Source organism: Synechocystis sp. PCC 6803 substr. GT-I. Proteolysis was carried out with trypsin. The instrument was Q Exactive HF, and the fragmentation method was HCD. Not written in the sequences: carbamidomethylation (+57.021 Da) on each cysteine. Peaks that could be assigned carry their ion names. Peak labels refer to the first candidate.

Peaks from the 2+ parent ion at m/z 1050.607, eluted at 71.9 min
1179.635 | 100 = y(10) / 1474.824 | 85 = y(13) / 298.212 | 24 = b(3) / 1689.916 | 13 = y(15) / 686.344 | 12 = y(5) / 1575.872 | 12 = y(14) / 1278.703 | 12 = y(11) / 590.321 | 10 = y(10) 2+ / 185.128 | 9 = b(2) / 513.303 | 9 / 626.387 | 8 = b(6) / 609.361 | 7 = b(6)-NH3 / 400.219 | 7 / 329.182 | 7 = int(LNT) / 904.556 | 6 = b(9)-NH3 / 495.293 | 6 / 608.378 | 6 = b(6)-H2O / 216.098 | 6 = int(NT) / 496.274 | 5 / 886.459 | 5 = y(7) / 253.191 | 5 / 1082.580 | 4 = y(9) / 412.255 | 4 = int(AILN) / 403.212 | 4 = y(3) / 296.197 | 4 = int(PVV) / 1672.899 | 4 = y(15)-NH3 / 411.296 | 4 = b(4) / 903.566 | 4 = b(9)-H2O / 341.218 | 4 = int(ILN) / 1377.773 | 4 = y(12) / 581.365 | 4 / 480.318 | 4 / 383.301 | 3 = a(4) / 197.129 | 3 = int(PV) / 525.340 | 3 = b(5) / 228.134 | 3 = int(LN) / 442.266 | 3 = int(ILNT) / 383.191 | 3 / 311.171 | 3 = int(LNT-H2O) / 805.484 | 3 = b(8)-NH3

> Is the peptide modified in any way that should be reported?
No modifications to list.

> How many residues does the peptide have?
Number of residues: 19.

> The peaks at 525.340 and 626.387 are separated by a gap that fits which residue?
Subtraction gives 101.047, which matches the residue mass of threonine (T) (101.048).

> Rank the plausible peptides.
LAILNTPVVPPVSLPWPMR - 99%

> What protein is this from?
Slr2053 protein (slr2053, P73096), residues 126 to 144.

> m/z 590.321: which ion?
For m/z 590.321, the assignment is y(10) 2+: the last 10 residues (PPVSLPWPMR), charge 2+.

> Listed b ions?
b2, b3, b4, b5 and b6.

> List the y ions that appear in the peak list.
y3, y5, y7, y9, y10, y11, y12, y13, y14 and y15.